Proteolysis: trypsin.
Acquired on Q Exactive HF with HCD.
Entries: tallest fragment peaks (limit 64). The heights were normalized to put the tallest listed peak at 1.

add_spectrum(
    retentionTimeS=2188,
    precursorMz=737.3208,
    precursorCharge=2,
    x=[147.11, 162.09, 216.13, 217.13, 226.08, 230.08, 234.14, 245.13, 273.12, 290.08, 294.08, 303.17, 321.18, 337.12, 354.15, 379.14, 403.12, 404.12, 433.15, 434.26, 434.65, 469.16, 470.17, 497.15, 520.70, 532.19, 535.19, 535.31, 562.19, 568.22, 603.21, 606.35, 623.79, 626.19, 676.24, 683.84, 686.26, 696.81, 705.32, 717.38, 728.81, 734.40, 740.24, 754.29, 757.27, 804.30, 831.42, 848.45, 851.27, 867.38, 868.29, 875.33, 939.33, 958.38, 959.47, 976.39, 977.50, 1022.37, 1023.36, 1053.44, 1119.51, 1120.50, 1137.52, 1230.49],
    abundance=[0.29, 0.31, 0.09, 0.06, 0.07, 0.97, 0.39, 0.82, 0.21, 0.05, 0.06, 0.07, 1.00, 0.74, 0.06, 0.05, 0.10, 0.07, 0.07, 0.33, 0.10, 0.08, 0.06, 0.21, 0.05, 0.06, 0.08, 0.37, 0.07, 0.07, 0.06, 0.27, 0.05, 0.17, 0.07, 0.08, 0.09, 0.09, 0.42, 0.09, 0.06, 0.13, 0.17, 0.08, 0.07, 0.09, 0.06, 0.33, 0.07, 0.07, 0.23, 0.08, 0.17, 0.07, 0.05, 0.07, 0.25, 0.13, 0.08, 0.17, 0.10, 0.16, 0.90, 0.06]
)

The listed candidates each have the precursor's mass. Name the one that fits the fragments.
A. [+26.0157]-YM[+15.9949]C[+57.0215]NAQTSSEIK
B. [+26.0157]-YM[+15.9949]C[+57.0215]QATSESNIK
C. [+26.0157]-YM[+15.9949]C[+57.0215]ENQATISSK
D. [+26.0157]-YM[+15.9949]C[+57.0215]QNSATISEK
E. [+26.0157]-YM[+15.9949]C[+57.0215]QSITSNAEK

Option: C; peptide: [+26.0157]-YM[+15.9949]C[+57.0215]ENQATISSK.

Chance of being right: 0.90
Fragment annotation: 147.11 = y1 | 234.14 = y2 | 321.18 = y3 | 434.26 = y4 | 535.31 = y5 | 606.35 = y6 | 734.40 = y7 | 848.45 = y8 | 977.50 = y9 | 1137.52 = y10 | 337.12 = b2 | 497.15 = b3 | 626.19 = b4 | 740.24 = b5 | 868.29 = b6 | 939.33 = b7 | 216.13 = y2-H2O | 303.17 = y3-H2O | 717.38 = y7-NH3 | 831.42 = y8-NH3 | 1119.51 = y10-H2O | 1120.50 = y10-NH3 | 273.12 = b2-CH4SO | 433.15 = b3-CH4SO | 562.19 = b4-CH4SO | 676.24 = b5-CH4SO | 804.30 = b6-CH4SO | 851.27 = b6-NH3 | 875.33 = b7-CH4SO | 1022.37 = b8-H2O | 1023.36 = b8-NH3 | 162.09 = a1 | 469.16 = a3 | 705.32 = p-CH4SO++ | 728.81 = p-NH3++ | 290.08 = internal C[+57.0215]E | 404.12 = internal C[+57.0215]EN | 532.19 = internal C[+57.0215]ENQ